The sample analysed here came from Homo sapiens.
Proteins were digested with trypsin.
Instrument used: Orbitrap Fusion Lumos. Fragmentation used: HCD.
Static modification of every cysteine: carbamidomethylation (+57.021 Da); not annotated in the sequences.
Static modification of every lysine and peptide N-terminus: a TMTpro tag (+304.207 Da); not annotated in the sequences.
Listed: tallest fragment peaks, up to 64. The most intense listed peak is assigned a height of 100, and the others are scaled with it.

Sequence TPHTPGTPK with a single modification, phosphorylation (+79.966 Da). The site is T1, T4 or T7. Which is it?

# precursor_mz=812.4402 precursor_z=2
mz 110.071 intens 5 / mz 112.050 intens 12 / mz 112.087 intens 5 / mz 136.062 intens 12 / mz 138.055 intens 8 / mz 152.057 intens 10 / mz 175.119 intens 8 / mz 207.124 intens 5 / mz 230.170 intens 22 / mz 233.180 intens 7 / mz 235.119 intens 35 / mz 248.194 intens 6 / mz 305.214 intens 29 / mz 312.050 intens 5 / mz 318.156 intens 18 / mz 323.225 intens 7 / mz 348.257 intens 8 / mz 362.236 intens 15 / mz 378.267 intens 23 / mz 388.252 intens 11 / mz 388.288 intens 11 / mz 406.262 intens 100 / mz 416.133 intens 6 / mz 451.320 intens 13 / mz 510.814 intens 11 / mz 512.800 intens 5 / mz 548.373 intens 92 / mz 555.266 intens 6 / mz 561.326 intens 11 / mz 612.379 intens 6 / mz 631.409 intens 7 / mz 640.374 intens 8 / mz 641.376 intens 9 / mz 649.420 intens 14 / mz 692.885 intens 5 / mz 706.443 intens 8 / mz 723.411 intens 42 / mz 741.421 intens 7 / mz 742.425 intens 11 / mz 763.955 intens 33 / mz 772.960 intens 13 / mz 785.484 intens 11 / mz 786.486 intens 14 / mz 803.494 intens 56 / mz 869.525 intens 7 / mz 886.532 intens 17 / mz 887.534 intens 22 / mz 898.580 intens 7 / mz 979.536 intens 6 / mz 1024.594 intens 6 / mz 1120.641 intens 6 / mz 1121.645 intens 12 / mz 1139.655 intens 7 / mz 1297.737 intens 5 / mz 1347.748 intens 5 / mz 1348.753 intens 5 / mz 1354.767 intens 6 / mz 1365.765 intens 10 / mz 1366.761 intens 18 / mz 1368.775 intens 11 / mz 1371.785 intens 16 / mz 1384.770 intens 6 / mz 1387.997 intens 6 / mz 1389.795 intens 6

The modified residue is T4: TPHT(ph)PGTPK. Supporting ion data: b_1 at 406.262 and b_3 at 640.374. Fit: T4, not T1. Checked against y_3 at 649.420, y_4 at 706.443 and y_5 at 803.494: T4 fits, no fit for T7.

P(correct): 0.99
Marked peaks:
- Imm-H, 110.071
- PH-CO internal, 207.124
- PH internal, 235.119
- whole tag, 305.214
- a_1, 378.267
- b_1, 406.262
- PHT(ph) internal, 416.133
- y_1, 451.320
- y_2, 548.373
- a_3, 612.379
- y_3-H2O, 631.409
- b_3, 640.374
- y_3, 649.420
- y_4, 706.443
- b_4-H3PO4, 723.411
- y_5-H2O, 785.484
- y_5, 803.494
- y_6-H3PO4, 886.532
- y_8-H3PO4, 1120.641